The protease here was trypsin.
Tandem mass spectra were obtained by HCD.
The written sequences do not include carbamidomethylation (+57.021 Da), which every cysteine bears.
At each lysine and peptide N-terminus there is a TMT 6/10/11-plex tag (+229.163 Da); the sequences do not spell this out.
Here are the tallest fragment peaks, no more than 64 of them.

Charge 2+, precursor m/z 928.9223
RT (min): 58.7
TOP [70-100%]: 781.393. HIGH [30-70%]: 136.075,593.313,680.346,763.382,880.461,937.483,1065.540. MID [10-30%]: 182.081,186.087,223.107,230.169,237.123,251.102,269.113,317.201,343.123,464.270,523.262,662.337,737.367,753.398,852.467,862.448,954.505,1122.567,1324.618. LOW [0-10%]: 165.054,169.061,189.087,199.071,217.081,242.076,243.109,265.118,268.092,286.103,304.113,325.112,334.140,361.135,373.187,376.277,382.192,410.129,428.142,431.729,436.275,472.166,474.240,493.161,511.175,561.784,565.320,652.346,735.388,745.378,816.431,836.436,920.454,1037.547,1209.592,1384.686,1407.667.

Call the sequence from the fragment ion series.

Since the precursor at m/z 928.9223 has charge 2+, its neutral mass is 1855.830 Da.

Take a proton (1.007) as the start and read the b series from the N-terminus:
b1 317.201: +316.194 = S with the terminal +229.16
b2 464.270: +147.069 = F
b3 593.313: +129.043 = E
b4 680.346: +87.033 = S
b5 781.393: +101.047 = T
b6 880.461: +99.068 = V
b7 937.483: +57.022 = G
b8 1065.540: +128.057 = Q
b9 1122.567: +57.027 = G
b10 1209.592: +87.025 = S
b11 1324.618: +115.026 = D
The whole peptide (MH+ - H2O) lies 514.21 above the last b ion, matching unidentified residues

These steps get as far as SFESTVGQGSD<gap 514.21>, leaving the gaps open.

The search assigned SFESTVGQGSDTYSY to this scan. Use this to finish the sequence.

Gap 514.21 -> TYSY (514.206)
Whole peptide: calculated 1855.831 Da, measured 1855.830.

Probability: 0.99
Identified fragments: 781.393: b_5, 880.461: b_6, 136.075: imm(Y), 593.313: b_3, 763.382: b_5-18, 937.483: b_7, 680.346: b_4, 1065.540: b_8, 230.169: cleaved tag, 852.467: a_6, 753.398: a_5, 862.448: b_6-18, 251.102: y_2-18, 269.113: y_2, 182.081: y_1, 1324.618: b_11, 317.201: b_1, 464.270: b_2, 186.087: internal GQ, 237.123: internal TY-28, 662.337: b_4-18, 1122.567: b_9, 565.320: a_3, 217.081: internal ES, 1037.547: a_8, 286.103: internal SDT-18, 1209.592: b_10, 1407.667: b_12-18, 361.135: internal GSDT, 199.071: internal ES-18, 652.346: a_4, 243.109: internal GQG, 265.118: internal TY, 304.113: internal SDT, 436.275: a_2, 189.087: internal ST